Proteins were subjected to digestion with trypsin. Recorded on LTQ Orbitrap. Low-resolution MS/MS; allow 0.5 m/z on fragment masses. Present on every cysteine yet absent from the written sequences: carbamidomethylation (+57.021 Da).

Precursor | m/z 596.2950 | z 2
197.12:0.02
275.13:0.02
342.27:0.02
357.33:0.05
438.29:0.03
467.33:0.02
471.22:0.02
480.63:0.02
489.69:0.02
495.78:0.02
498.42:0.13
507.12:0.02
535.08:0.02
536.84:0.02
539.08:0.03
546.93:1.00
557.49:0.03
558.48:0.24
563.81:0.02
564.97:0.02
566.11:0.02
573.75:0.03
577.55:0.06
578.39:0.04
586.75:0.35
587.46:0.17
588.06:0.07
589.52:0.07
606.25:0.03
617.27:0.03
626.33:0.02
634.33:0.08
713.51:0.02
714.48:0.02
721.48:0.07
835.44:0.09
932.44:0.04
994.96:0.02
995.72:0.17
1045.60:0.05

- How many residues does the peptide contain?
  The peptide has 10 residues.

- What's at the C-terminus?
  It is lysine (K).

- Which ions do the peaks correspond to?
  {"546.93": "y9++", "558.48": "y5+", "995.72": "y8+", "587.46": "p-H2O++", "498.42": "y8++", "835.44": "y7+", "634.33": "b5+", "721.48": "y6+", "1045.60": "b9+", "932.44": "b8+", "617.27": "b5-NH3+", "197.12": "b2+", "471.22": "b4+", "714.48": "b6-NH3+"}

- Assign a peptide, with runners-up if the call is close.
  VPCNYPSNIK - confident

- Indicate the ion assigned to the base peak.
  For m/z 546.93, the assignment is y9++: the last 9 residues (PCNYPSNIK), charge 2+.

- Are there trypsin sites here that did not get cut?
  None were missed.

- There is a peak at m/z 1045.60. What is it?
  m/z 1045.60 represents b9+, namely the first 9 residues (VPCNYPSNI), charge 1+.

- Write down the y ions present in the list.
  y5, y6, y7, y8 and y9.